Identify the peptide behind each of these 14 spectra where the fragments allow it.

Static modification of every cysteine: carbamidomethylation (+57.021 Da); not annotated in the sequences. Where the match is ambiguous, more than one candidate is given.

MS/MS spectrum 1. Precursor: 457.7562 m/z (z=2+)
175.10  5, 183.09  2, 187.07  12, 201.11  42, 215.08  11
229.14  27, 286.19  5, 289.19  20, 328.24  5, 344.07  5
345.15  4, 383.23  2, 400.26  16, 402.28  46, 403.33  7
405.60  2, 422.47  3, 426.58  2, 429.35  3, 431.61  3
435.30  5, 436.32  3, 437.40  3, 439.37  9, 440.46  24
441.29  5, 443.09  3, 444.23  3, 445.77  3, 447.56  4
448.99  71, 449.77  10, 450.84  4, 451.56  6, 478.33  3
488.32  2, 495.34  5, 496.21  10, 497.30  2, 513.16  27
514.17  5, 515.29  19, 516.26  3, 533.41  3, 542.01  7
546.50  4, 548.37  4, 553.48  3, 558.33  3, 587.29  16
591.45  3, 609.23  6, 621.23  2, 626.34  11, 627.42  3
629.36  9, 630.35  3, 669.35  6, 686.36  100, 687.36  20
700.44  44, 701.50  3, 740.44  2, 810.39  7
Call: DLGNLLNR
Posterior probability: 0.99
Peak labels:
175.10 y1
201.11 a2
229.14 b2
286.19 b3
289.19 y2
383.23 b4-NH3
400.26 b4 or y7^2+
402.28 y3
403.33 y3 isotope
448.99 precursor-H2O^2+
495.34 b5-H2O
496.21 b5-NH3
513.16 b5
514.17 b5 isotope
515.29 y4
516.26 y4 isotope
609.23 b6-NH3
626.34 b6
627.42 b6 isotope
629.36 y5
630.35 y5 isotope
669.35 y6-NH3
686.36 y6
687.36 y6 isotope
740.44 b7

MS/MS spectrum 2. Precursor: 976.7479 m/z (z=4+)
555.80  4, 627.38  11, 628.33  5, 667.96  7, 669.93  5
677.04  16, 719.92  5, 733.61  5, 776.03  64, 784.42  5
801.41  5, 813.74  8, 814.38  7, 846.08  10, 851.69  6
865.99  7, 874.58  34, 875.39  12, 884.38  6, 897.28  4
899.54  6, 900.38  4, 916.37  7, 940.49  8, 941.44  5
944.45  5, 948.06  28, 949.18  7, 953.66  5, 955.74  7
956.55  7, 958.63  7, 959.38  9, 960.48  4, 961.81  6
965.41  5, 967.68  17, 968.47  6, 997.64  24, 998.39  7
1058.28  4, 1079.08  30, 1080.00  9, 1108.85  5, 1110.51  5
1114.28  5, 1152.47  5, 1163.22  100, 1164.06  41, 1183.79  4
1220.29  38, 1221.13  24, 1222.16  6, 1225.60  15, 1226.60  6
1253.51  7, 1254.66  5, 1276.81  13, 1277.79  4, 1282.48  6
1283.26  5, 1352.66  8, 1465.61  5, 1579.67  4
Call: ELPDEDKIELAVINPAYVM(ox)GPVINGSMSTSSEVVKR
Posterior probability: 0.55
Also possible: ELPDEDKIELAVINPAYVMGPVINGSM(ox)STSSEVVKR 0.35
Positional isomers that this scan does not fully resolve.
Peak labels for the leading candidate:
627.38 b11^2+
677.04 b12^2+
776.03 y22^3+
813.74 y23^3+
846.08 y16^2+
874.58 b16^2+ or y17^2+
940.49 b8
941.44 b8 isotope
948.06 y18^2+
997.64 y19^2+
1079.08 y20^2+ or b19^2+
1163.22 y22^2+
1220.29 y23^2+
1225.60 a11
1276.81 y24^2+
1352.66 b12
1465.61 b13
1579.67 b14

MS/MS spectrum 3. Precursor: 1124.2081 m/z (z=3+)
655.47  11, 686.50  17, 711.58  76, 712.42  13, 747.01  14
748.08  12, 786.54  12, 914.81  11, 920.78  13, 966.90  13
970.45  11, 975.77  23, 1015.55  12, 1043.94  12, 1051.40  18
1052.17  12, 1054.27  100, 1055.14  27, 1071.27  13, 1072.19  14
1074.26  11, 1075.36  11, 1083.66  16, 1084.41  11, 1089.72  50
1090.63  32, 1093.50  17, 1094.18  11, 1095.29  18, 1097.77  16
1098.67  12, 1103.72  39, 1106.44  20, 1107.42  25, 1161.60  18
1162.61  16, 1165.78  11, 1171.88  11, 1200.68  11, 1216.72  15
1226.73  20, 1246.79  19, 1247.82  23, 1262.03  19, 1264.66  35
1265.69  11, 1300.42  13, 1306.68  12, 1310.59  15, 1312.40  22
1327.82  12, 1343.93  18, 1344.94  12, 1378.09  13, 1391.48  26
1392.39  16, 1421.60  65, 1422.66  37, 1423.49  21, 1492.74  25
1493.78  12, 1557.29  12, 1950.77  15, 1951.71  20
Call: YTIIVSATASDAAPLQYLAPYSGCAMGEFFR
Posterior probability: 0.90
Peak labels:
655.47 y5
711.58 y12^2+
747.01 y13^2+
786.54 y6
975.77 b19^2+
1054.27 y18^2+
1074.26 y9
1089.72 y19^2+
1161.60 y10
1162.61 y10 isotope
1262.03 y23^2+
1264.66 b13
1265.69 b13 isotope
1306.68 y11-H2O
1312.40 y24^2+
1391.48 y26^2+
1421.60 y12
1422.66 y12 isotope
1492.74 y13
1493.78 y13 isotope

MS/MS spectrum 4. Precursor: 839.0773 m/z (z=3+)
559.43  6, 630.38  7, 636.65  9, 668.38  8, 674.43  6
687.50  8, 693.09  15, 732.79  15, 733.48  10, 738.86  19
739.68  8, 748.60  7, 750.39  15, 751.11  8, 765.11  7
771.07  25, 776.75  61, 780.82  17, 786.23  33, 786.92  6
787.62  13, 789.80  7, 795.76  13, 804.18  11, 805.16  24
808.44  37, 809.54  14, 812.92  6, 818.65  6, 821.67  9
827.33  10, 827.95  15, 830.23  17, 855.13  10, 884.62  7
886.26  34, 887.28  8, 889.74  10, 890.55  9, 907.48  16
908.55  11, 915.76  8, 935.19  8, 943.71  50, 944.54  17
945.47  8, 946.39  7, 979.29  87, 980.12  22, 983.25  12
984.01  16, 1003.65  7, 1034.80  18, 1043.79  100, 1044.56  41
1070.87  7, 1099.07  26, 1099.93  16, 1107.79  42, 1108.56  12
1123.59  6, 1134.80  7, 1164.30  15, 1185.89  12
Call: GMLQEADSLADLHNLVADNLM(ox)TK
Posterior probability: 0.99
Peak labels:
559.43 b5
630.38 b6
636.65 y11^2+
693.09 y12^2+
748.60 b14^2+
750.39 y13^2+
776.75 y21^3+
786.23 y14^2+
805.16 b15^2+
808.44 y7
809.54 y7 isotope
886.26 y16^2+
907.48 y8
908.55 y8 isotope
943.71 y17^2+
979.29 y18^2+
1043.79 y19^2+
1107.79 y20^2+
1164.30 y21^2+

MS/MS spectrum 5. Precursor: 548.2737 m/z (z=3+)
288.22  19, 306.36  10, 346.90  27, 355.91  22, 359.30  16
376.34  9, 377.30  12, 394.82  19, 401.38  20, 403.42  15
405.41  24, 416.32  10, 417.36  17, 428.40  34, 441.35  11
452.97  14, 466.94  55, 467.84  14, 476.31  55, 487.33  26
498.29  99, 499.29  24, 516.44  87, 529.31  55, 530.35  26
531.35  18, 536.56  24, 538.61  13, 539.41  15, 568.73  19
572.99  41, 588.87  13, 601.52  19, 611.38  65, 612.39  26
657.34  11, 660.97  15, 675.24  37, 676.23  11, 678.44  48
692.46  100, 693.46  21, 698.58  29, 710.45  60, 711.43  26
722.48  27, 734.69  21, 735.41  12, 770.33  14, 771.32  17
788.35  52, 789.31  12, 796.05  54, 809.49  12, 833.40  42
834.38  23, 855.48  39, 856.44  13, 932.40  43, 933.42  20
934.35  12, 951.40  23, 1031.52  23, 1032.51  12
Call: QDTTDNLYYQLLR
Posterior probability: 0.99
Peak labels:
288.22 y2
346.90 y5^2+
394.82 b7^2+
401.38 y3
428.40 y6^2+
476.31 b8^2+
529.31 y4
530.35 y4 isotope
675.24 b6
676.23 b6 isotope
678.44 b11^2+
692.46 y5
693.46 y5 isotope
770.33 b7-H2O
788.35 b7
789.31 b7 isotope
855.48 y6
856.44 y6 isotope
951.40 b8

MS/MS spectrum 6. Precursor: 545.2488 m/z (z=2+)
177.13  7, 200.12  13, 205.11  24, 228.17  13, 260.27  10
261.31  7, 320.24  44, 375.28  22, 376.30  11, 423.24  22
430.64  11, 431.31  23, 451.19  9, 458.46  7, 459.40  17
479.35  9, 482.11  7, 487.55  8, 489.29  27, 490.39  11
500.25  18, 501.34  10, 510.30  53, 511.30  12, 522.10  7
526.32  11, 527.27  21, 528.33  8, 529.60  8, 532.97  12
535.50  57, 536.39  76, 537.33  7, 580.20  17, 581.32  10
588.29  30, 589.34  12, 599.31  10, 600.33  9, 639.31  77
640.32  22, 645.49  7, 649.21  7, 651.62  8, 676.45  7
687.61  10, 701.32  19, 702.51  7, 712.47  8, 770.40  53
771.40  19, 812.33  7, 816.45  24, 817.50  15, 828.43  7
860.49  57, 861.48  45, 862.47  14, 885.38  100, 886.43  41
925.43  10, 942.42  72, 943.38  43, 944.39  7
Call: FGDMESYLK
Posterior probability: 0.99
Peak labels:
177.13 a2
205.11 b2
260.27 y2
320.24 y5^2+ or b3
423.24 y3
451.19 b4
510.30 y4
511.30 y4 isotope
536.39 precursor-H2O^2+
580.20 b5
639.31 y5
640.32 y5 isotope
649.21 b6-H2O
770.40 y6
771.40 y6 isotope
812.33 b7-H2O
885.38 y7
886.43 y7 isotope
925.43 y8-NH3 or b8-H2O
942.42 y8

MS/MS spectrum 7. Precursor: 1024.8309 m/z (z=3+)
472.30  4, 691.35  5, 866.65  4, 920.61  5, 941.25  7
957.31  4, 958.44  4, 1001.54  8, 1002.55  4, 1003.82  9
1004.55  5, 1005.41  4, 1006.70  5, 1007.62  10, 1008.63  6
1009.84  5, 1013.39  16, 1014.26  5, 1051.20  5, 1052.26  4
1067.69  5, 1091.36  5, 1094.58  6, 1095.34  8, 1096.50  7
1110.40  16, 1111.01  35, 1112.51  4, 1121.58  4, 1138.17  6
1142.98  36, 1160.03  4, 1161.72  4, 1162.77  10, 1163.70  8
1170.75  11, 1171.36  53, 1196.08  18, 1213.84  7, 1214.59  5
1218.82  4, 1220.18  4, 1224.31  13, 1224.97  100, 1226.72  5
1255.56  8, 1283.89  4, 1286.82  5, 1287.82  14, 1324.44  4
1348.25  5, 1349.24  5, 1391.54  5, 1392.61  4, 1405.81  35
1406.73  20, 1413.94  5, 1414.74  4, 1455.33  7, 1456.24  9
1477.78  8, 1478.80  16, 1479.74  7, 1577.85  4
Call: QGQSVFTHSVGGGVGIAVTQLCHMMEDVK
Posterior probability: 0.90
Peak labels:
866.65 y15^2+
1001.54 y19^2+
1003.82 b21-H2O^2+
1051.20 y20^2+
1094.58 y21^2+
1110.40 b11-H2O
1162.77 y9 or y22^2+
1213.84 y23^2+
1226.72 b24^2+
1391.54 y11
1392.61 y11 isotope

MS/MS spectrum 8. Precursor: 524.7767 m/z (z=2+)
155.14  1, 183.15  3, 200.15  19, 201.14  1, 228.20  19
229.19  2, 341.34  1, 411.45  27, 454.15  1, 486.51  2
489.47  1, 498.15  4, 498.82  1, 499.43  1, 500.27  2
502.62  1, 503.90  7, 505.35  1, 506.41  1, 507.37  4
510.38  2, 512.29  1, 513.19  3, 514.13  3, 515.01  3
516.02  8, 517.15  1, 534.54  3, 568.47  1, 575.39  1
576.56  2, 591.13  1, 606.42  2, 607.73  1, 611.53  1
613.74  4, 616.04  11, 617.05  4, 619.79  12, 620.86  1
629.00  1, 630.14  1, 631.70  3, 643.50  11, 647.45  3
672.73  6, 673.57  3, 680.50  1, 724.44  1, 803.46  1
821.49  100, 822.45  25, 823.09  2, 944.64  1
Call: NLPWYEVK
Posterior probability: 0.70
Peak labels:
200.15 a2
228.20 b2
411.45 y6^2+
516.02 precursor-H2O^2+
821.49 y6
822.45 y6 isotope

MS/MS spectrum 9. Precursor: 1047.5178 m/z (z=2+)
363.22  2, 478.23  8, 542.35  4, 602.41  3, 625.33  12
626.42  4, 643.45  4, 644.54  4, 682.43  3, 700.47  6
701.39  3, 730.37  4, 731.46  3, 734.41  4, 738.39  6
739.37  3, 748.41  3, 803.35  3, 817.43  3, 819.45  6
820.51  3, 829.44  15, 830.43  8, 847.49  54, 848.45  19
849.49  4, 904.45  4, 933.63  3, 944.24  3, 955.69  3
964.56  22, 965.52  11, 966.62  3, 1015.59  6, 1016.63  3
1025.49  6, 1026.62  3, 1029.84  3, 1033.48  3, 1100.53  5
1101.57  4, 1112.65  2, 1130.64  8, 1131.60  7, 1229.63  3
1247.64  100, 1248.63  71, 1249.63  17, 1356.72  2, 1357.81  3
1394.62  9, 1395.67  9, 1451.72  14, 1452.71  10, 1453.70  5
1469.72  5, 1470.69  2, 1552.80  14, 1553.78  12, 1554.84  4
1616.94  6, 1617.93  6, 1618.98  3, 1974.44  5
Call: AIEEVTGFPVSPELFDSKE
Posterior probability: 0.99
Peak labels:
363.22 y3
478.23 y4
542.35 b5
625.33 y5 or b6-H2O
643.45 b6
682.43 b7-H2O
700.47 b7
701.39 b7 isotope
738.39 y6
739.37 y6 isotope
817.43 y15-H2O^2+
819.45 a8
829.44 b8-H2O
847.49 b8
848.45 b8 isotope
955.69 y17^2+
964.56 y8
965.52 y8 isotope
1015.59 a10
1025.49 b10-H2O
1026.62 b10-H2O isotope
1033.48 y9-H2O
1112.65 b11-H2O
1130.64 b11
1131.60 b11 isotope
1229.63 y11-H2O
1247.64 y11
1248.63 y11 isotope
1356.72 b13
1394.62 y12
1395.67 y12 isotope
1451.72 y13
1452.71 y13 isotope
1469.72 b14
1470.69 b14 isotope
1552.80 y14
1553.78 y14 isotope
1616.94 b15
1617.93 b15 isotope

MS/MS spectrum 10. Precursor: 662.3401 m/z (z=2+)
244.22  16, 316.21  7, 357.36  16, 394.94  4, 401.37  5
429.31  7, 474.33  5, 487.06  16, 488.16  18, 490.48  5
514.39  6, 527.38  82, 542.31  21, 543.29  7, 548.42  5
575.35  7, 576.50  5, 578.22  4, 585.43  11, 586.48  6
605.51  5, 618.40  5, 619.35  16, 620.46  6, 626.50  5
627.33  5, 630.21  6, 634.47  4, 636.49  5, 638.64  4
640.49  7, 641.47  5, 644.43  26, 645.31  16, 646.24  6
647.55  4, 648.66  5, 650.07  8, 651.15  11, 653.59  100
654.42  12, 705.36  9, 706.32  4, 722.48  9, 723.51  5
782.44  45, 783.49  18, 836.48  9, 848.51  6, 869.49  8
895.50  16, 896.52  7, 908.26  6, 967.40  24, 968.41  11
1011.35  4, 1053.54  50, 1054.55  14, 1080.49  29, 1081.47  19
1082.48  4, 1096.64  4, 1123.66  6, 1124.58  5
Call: AEDLLYMMLPK
Posterior probability: 0.99
Peak labels:
244.22 y2
316.21 b3
357.36 y3
401.37 a4
429.31 b4
488.16 y4
542.31 b5
543.29 b5 isotope
619.35 y5
620.46 y5 isotope
653.59 precursor-H2O^2+
705.36 b6
706.32 b6 isotope
782.44 y6
783.49 y6 isotope
836.48 b7
895.50 y7
896.52 y7 isotope
967.40 b8
968.41 b8 isotope
1080.49 b9
1081.47 b9 isotope
1123.66 y9
1124.58 y9 isotope

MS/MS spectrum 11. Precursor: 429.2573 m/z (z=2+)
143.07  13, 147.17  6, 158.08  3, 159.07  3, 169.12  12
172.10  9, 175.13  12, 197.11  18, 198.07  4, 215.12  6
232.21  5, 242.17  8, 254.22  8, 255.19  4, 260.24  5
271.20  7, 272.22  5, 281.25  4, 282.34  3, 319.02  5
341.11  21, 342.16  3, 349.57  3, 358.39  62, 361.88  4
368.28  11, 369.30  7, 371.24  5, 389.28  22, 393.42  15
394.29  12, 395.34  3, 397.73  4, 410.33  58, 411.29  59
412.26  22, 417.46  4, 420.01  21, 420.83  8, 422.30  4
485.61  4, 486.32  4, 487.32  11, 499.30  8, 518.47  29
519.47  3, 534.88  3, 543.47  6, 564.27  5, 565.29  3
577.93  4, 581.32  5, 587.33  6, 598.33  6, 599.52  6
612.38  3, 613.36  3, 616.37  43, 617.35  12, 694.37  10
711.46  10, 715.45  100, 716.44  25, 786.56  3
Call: AAVENILK
Posterior probability: 0.95
Peak labels:
143.07 b2
147.17 y1
260.24 y2
358.39 y6^2+
371.24 b4
487.32 y4
581.32 b6-NH3
616.37 y5
617.35 y5 isotope
694.37 b7-NH3
711.46 b7
715.45 y6
716.44 y6 isotope
786.56 y7

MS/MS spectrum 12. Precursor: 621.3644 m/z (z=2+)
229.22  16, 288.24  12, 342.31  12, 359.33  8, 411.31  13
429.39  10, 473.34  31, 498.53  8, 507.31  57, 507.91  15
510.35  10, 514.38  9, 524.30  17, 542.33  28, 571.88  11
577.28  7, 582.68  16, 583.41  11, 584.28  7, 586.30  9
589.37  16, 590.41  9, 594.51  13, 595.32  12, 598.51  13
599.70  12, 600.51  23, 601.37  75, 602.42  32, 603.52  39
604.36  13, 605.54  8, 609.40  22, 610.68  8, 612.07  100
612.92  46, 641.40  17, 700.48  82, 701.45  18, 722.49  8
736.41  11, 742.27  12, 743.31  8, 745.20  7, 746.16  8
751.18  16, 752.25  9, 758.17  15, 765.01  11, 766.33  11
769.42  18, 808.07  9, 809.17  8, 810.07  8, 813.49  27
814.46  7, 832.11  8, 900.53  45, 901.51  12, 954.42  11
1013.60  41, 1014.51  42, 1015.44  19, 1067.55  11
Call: VELSLVQNALR
Posterior probability: 0.99
Peak labels:
229.22 b2
288.24 y2
342.31 b3
359.33 y3
411.31 b4-H2O
429.39 b4
473.34 y4
507.31 y9^2+
514.38 a5
524.30 b5-H2O
542.33 b5
571.88 y10^2+
601.37 y5
602.42 y5 isotope
612.07 precursor-H2O^2+
641.40 b6
700.48 y6
701.45 y6 isotope
769.42 b7
813.49 y7
814.46 y7 isotope
900.53 y8
901.51 y8 isotope
954.42 b9
1013.60 y9
1067.55 b10

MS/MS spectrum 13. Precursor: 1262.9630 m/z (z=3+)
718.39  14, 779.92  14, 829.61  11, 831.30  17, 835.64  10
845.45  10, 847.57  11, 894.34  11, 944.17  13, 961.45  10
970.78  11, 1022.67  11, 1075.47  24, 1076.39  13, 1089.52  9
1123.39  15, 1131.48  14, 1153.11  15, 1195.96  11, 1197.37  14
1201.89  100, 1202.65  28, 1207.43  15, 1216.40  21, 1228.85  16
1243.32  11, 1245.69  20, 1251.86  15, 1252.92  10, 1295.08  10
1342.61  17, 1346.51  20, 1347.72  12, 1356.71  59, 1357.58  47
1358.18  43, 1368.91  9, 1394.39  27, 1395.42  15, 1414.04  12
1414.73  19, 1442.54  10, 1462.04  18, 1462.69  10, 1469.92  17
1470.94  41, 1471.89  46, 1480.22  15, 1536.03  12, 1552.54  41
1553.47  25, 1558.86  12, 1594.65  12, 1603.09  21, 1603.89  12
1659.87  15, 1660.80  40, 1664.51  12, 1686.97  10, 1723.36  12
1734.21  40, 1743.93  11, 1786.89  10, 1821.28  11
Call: ALHFNTYGGNPLACAVGSAVLDVIEEEKIQENAEK
Posterior probability: 0.99
Peak labels:
718.39 y6
779.92 y13^2+
831.30 y7
961.45 b9
1022.67 y18^2+
1075.47 b10
1076.39 b10 isotope
1201.89 y33^3+
1216.40 y22^2+
1251.86 y23^2+
1346.51 y11
1356.71 b13 or y25^2+
1414.04 y26^2+
1414.73 b27^2+
1442.54 y27^2+ or y12-NH3
1470.94 y28^2+
1552.54 y29^2+
1558.86 y13
1603.09 y30^2+
1659.87 y31^2+
1743.93 b17
1786.89 y15
1821.28 b34^2+

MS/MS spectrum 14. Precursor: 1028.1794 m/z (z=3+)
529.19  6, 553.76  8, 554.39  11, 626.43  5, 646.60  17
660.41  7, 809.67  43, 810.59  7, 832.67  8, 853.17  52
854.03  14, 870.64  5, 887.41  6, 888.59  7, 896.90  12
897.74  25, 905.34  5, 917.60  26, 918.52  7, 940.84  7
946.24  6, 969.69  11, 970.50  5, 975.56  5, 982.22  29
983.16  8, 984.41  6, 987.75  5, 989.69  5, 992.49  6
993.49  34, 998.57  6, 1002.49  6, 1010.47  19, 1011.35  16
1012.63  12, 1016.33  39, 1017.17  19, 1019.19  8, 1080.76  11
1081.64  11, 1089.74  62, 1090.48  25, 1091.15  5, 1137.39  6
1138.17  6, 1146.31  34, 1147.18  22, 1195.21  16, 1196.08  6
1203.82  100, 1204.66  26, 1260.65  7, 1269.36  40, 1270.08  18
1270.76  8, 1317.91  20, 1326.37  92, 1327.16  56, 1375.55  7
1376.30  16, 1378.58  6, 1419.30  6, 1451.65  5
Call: TGSSVNMDLNTEESPTQGQPLRNPAAVIR
Posterior probability: 0.99
Peak labels:
553.76 y10^2+
626.43 y6
646.60 y12^2+
809.67 y15^2+
853.17 y16^2+
905.34 b9
917.60 y17^2+ or y25^3+
982.22 y18^2+
1002.49 b10-NH3
1080.76 y20-H2O^2+
1089.74 y20^2+
1146.31 y21^2+
1203.82 y22^2+
1269.36 y23^2+
1326.37 y24^2+
1378.58 b13
1419.30 y26^2+

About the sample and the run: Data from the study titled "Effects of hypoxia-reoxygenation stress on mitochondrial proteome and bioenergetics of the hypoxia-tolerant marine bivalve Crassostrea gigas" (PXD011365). The material is from Magallana gigas. Protein cleavage by trypsin. MS2 resolution: low (0.5 m/z tolerance).